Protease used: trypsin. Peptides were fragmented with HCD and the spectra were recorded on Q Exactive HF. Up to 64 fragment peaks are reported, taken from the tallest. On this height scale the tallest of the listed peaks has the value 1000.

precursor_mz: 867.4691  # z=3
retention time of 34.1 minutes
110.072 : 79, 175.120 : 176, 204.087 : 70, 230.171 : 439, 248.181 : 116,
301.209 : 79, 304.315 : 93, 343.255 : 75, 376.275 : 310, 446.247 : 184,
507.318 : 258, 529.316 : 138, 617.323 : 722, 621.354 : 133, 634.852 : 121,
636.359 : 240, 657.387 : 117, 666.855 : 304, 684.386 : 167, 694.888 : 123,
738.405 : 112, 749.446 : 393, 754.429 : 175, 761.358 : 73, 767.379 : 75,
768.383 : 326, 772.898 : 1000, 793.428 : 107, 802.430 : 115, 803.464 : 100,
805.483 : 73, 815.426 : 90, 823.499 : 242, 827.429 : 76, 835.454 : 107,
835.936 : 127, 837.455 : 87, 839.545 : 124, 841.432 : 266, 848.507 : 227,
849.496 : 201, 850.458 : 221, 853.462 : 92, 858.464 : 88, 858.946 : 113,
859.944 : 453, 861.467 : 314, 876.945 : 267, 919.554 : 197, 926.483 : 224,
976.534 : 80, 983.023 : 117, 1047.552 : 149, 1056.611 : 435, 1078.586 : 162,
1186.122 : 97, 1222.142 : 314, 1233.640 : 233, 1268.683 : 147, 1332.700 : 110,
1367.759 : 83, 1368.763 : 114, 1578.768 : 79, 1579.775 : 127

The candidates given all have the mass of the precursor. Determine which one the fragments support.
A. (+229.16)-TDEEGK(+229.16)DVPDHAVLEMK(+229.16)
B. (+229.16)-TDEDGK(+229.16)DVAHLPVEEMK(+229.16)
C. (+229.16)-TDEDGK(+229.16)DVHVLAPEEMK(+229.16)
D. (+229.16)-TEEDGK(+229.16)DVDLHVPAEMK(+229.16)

Option A: (+229.16)-TDEEGK(+229.16)DVPDHAVLEMK(+229.16). Matches (b and y ions) = 23 for A, 6 for B, 6 for C and 14 for D.

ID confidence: almost certain
Explained peaks: 110.072 [immonium H], 230.171 [tag ion], 376.275 [y1], 446.247 [b2], 507.318 [y2], 617.323 [b7²⁺], 634.852 [y9²⁺], 636.359 [y3], 666.855 [b8²⁺], 684.386 [y10²⁺], 749.446 [y4], 761.358 [b5], 772.898 [b10²⁺], 841.432 [b11²⁺], 848.507 [y5], 861.467 [p-H2O³⁺], 876.945 [b12²⁺], 919.554 [y6], 926.483 [b13²⁺], 983.023 [b14²⁺], 1047.552 [b15²⁺], 1056.611 [y7], 1233.640 [b7], 1268.683 [y9], 1332.700 [b8], 1367.759 [y10], 1368.763 [y10 M+1]